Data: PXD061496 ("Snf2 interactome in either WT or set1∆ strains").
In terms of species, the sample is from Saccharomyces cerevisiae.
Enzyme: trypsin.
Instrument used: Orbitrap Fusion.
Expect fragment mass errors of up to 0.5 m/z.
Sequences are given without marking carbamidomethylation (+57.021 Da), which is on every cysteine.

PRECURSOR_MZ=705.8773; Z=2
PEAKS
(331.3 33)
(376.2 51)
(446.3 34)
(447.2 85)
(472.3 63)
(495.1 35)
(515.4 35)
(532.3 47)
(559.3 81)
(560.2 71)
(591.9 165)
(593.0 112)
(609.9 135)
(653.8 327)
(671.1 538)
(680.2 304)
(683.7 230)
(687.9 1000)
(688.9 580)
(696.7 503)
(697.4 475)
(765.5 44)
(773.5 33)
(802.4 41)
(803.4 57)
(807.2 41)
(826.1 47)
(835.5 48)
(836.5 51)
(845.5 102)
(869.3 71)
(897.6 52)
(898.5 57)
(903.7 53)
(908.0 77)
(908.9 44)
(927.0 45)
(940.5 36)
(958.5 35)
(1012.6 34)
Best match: RLENFITNTFR, probability 95%
PTMs: none
Backbone bonds with an ion: 4 of 10
Measured neutral mass: 1409.740 Da
Labelled peaks: 376.2 y6 2+, 898.5 y7, 1012.6 y8, 773.5 b6, 609.9 b10-H2O 2+, 696.7 p-H2O 2+